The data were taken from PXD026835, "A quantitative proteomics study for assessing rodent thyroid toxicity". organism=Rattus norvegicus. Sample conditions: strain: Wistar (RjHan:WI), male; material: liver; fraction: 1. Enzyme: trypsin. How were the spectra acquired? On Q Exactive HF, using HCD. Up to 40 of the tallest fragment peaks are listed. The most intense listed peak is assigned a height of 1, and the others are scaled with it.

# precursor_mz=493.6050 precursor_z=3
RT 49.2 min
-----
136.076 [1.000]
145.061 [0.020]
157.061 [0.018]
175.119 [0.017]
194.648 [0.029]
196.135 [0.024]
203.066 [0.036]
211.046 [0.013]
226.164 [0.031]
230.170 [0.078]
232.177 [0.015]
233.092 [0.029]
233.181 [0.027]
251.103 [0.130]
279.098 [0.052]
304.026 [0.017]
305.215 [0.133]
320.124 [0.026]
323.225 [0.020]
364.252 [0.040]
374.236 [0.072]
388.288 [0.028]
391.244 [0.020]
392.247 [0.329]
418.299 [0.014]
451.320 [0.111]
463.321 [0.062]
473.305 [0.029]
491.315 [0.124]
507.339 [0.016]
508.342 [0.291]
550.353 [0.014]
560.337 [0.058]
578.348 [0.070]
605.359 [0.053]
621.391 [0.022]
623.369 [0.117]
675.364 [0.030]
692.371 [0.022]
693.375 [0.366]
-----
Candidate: (+304.21)-SVSDYDGK(+304.21)
Estimated confidence: very strong
Molecular formula: C52[13C]14H105N11[15N]4O22 | Precursor error: +1.5 ppm | Backbone bonds with an ion: 7 of 7 | Source protein: Protein disulfide-isomerase (P4hb, P04785) | Protein positions: 266-273 | Species: Rattus norvegicus | Measured neutral mass: 1477.793 Da | Order not shown by the fragments: none
Fragment ions: 451.320 y1 +K(+304.21) | 226.164 y1^2+ | 508.342 y2 +G | 623.369 y3 +D | 392.247 b1 +(+304.21)-S | 491.315 b2 +V | 578.348 b3 +S | 693.375 b4 +D | 605.359 y3-H2O | 473.305 b2-H2O | 560.337 b3-H2O | 675.364 b4-H2O | 364.252 a1 | 463.321 a2 | 550.353 a3 | 203.066 int SD | 251.103 int DY-CO | 279.098 int DY | 136.076 imm Y | 305.215 cleaved tag